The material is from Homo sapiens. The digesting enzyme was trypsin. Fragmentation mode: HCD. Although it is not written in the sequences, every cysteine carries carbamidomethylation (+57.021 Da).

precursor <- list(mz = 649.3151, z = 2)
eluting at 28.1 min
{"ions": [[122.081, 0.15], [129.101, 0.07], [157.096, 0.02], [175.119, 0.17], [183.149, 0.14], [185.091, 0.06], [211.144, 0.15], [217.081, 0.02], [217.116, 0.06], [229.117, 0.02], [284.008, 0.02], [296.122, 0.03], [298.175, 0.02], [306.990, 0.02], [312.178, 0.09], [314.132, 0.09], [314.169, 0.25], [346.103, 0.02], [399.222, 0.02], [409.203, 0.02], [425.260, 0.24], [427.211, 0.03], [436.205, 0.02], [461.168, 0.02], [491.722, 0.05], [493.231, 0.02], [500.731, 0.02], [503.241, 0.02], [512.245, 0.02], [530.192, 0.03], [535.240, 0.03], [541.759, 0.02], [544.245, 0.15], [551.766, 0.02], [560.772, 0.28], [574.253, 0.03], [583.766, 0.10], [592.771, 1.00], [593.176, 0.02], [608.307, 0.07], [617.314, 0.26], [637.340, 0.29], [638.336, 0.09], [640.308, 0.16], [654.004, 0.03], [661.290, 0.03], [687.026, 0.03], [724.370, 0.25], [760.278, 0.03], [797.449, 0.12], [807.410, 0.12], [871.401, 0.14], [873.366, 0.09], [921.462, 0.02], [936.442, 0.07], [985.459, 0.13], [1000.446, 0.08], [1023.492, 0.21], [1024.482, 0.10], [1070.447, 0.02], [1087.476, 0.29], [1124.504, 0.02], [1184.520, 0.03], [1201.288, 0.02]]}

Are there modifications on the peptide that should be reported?
Yes, this peptide carries oxidation on M5.

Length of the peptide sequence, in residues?
11 residues in total.

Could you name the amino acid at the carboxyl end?
Residue: arginine (R).

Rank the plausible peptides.
LPSEM[Oxidation]SPDLHR, probability 99%

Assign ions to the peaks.
175.119 [y1] | 312.178 [y2] | 425.260 [y3] | 637.340 [y5] | 724.370 [y6] | 871.401 [y7] | 436.205 [y7^2] | 1000.446 [y8] | 500.731 [y8^2] | 1087.476 [y9] | 544.245 [y9^2] | 1184.520 [y10] | 592.771 [y10^2] | 211.144 [b2] | 298.175 [b3] | 427.211 [b4] | 574.253 [b5] | 661.290 [b6] | 873.366 [b8] | 807.410 [y7-CH4SO] | 491.722 [y8-H2O^2] | 1070.447 [y9-NH3] | 512.245 [y9-CH4SO^2] | 535.240 [y9-H2O^2] | 560.772 [y10-CH4SO^2] | 583.766 [y10-H2O^2] | 409.203 [b4-H2O] | 183.149 [a2] | 399.222 [a4] | 617.314 [prec-CH4SO^2] | 640.308 [prec-H2O^2] | 157.096 [int PS-CO] | 185.091 [int PS] | 217.081 [int SE] | 229.117 [int DL] | 296.122 [int PSE-H2O] | 314.132 [int PSE] | 461.168 [int PSEM[Oxidation]]

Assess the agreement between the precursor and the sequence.
The error is +1.9 ppm, given a calculated m/z of 649.3139.

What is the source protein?
Dexamethasone-induced Ras-related protein 1 (RASD1, Q9Y272), residues 197 to 207.